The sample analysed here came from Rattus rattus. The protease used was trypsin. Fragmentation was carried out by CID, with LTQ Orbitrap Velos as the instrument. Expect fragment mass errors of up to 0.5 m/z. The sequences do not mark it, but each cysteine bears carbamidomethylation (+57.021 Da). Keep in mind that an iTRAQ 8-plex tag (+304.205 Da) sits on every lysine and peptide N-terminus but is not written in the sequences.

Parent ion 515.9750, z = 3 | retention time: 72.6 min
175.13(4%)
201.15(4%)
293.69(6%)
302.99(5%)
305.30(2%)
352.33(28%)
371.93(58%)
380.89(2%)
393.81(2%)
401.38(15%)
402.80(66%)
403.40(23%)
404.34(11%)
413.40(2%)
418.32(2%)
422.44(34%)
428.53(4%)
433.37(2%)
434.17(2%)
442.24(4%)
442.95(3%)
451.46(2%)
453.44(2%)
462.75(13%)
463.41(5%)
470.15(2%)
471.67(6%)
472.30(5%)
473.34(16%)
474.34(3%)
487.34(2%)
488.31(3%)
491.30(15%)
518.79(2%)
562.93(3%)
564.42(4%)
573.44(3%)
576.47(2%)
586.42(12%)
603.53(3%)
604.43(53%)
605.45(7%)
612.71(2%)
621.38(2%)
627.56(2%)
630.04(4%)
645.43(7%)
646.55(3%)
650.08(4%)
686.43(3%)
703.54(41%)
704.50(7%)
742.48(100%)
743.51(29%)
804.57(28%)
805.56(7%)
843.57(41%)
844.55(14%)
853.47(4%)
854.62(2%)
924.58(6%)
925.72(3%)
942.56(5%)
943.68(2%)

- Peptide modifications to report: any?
  None to report.

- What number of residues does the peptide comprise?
  11 residues in total.

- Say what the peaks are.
  175.13 y1; 352.33 b4++; 371.93 y6++; 401.38 y3; 402.80 b5++; 422.44 y7++; 451.46 b6++; 462.75 y8-H2O++; 473.34 b2-H2O; 474.34 b2-H2O isotope; 491.30 b2; 573.44 b8++; 576.47 a3; 586.42 b3-H2O; 604.43 b3; 605.45 b3 isotope; 630.04 b9++; 645.43 y5; 646.55 y5 isotope; 703.54 b4; 704.50 b4 isotope; 742.48 y6; 743.51 y6 isotope; 804.57 b5; 805.56 b5 isotope; 843.57 y7; 844.55 y7 isotope; 924.58 y8-H2O; 925.72 y8-H2O isotope; 942.56 y8; 943.68 y8 isotope

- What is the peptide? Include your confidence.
    VSIVTPEDILR 0.99

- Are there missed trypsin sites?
  No missed cleavages.

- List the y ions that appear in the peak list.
  y1, y3, y5, y6, y7 and y8.

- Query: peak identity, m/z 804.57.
  m/z 804.57 is due to b5, that is, the first 5 residues (VSIVT), charge 1+.

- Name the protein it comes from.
  Ubiquitin carboxyl-terminal hydrolase (Usp14, Q5U2N2, Rattus norvegicus), residues 454 to 464.